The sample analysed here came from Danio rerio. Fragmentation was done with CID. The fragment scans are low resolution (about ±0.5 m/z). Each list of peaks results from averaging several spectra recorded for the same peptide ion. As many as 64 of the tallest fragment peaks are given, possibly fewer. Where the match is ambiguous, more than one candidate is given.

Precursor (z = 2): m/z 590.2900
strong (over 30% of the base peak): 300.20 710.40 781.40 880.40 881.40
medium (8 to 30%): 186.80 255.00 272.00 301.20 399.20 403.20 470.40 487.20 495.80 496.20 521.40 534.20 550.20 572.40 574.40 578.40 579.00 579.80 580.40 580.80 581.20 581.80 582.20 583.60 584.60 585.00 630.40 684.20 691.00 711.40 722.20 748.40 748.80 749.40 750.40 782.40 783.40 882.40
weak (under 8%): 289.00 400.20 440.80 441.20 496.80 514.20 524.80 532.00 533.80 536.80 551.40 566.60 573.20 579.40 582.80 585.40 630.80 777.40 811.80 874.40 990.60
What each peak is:
- b2, 300.20
- b3, 399.20
- b3 isotope, 400.20
- y4, 403.20
- y8++, 440.80
- b4, 470.40
- y9++, 533.80
- y5, 550.20
- prec-H2O++, 581.20
- b5, 630.40
- y6, 710.40
- y6 isotope, 711.40
- b6, 777.40
- y7, 781.40
- y7 isotope, 782.40
- b7-NH3, 874.40
- y8, 880.40
- y8 isotope, 881.40
Ranking:
#1 LWVAC[Carbamidomethyl]FNGGR [confident]
Modifications: carbamidomethylation on C5
Formula: C53H78N16O13S
Calculated monoisotopic mass: 1178.5655 Da
Explained intensity: 51%
Bond coverage: 6 of 9
Protein: Regucalcin (rgn, Q6TLF6)
Residues: 210-219
Order taken from the database: N7-R10